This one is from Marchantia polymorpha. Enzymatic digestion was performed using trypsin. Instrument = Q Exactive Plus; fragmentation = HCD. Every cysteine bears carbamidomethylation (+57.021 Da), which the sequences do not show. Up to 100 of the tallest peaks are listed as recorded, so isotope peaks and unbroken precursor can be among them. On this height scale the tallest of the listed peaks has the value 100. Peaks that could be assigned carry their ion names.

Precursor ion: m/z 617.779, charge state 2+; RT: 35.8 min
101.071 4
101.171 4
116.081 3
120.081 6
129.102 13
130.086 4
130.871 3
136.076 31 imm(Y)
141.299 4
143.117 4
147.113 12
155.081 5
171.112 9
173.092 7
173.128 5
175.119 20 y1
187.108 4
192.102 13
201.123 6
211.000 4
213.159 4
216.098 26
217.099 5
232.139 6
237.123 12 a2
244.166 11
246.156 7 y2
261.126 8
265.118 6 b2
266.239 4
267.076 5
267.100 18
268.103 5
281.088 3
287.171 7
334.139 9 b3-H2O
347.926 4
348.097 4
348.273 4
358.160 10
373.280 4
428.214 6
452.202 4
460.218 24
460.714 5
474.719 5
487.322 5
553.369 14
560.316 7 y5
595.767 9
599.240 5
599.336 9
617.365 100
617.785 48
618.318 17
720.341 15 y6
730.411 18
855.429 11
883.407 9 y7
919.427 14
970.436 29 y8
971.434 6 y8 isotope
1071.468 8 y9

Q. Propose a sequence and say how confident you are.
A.
1. YTSYCSNIAR, 99%

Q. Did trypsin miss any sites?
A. No, none.

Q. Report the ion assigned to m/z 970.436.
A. The peak at m/z 970.436 is the ion y8, which here means the last 8 residues (SYCSNIAR), charge 1+.